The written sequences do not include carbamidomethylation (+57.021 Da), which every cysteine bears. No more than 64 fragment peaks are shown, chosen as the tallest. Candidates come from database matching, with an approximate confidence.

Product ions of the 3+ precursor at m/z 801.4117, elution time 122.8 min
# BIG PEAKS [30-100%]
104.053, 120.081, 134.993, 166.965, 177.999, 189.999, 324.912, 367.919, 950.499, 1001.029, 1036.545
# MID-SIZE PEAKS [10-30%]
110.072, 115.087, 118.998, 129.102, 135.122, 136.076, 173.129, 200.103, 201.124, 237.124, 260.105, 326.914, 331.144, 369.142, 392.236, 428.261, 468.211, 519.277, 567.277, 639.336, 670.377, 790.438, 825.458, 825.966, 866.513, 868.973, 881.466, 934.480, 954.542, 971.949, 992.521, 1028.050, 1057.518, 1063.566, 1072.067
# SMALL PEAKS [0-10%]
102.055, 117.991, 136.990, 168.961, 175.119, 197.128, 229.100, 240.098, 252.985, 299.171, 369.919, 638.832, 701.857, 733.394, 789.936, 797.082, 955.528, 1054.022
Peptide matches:
  GAMAATYSALNRNQSPVLEPVGR: 99%
PTMs: none | Formula: C102H168N32O33S | Theoretical neutral mass: 2401.2172 Da | Precursor error: -1.6 ppm | Explained intensity: 36% | Backbone bonds with an ion: 11 of 22 | From protein: Ribosomal protein S6 kinase alpha-3 (RPS6KA3, P51812) | Residues: 701-723 | Protein's organism: Homo sapiens | Observed mass: 2401.213 Da | Order taken from the database: G1-M3, N11-S15, P16-E19, P20-G22
Peak labels:
- y1 +R, 175.119
- y4 +PVG, 428.261
- y8, 866.513
- y13²⁺, 733.394
- y14²⁺ +L, 789.936
- y15²⁺ +A, 825.458
- y16²⁺ +S, 868.973
- y17²⁺ +Y, 950.499
- y18²⁺ +T, 1001.029
- y19²⁺ +A, 1036.545
- y20²⁺ +A, 1072.067
- b3 +GAM, 260.105
- b4 +A, 331.144
- y18-NH3²⁺, 992.521
- internal ALN, 299.171
- immonium E, 102.055
- immonium M, 104.053
- immonium Y, 136.076
- y14²⁺ 13C, 790.438
- y15²⁺ 13C, 825.966

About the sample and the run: Species sampled: Homo sapiens. Digestion enzyme: trypsin. Ions fragmented via HCD.